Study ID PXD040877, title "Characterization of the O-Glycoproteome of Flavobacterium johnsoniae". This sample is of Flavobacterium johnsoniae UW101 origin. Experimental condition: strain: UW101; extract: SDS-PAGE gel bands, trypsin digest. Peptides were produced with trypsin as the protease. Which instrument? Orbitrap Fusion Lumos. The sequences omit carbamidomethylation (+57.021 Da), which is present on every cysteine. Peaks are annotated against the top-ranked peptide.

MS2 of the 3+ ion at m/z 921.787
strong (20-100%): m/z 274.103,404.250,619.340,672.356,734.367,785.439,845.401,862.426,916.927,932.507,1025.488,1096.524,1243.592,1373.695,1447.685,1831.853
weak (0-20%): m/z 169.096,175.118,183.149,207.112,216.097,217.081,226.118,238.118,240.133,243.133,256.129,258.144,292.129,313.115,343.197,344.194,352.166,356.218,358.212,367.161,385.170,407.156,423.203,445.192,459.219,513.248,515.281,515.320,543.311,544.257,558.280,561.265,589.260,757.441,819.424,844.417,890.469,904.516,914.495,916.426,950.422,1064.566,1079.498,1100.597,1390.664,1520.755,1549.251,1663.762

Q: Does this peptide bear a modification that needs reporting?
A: None.

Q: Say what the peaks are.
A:
mz,ion
404.250,y3 +KEK
619.340,y5 +SQ
734.367,y6 +D
862.426,y7 +Q
1025.488,y8 +Y
513.248,y8++
1096.524,y9 +A
1243.592,y10 +F
1390.664,y11 +F
1447.685,y12 +G
1663.762,y14 +SE
1831.853,y16 +PA
916.426,y16++
343.197,b3 +KVD
543.311,b5 +SI
672.356,b6 +E
785.439,b7 +L
932.507,b8 +F
515.281,b9++ +P
1100.597,b10 +A
1373.695,b13 +SEG
1520.755,b14 +F
258.144,y2-H2O
844.417,y7-H2O
845.401,y7-NH3
423.203,y7-NH3++
1079.498,y9-NH3
914.495,b8-H2O
515.320,a5
757.441,a7
904.516,a8
169.096,int(PA)
216.097,int(SQ)
217.081,int(SE)
238.118,int(PAS-H2O)
243.133,int(IE)
256.129,int(PAS)
274.103,int(SEG)
292.129,int(YQ)
344.194,int(SQK)
352.166,int(GFF)
356.218,int(IEL)
358.212,int(LFP)
385.170,int(PASE)
407.156,int(YQD)
445.192,int(DSIE)
459.219,int(DSQK)
589.260,int(PASEGF)

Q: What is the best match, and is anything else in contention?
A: KVDSIELFPASEGFFAYQDSQKEK
Est. probability: 99%
Also possible: nothing close

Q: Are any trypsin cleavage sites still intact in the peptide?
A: Missed cleavage count: 2; located after K1 and K22.

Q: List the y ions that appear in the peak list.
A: y3, y5, y6, y7, y8, y9, y10, y11, y12, y14 and y16.

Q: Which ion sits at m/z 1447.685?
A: m/z 1447.685 is assigned as y12, that is, the last 12 residues (GFFAYQDSQKEK), charge 1+.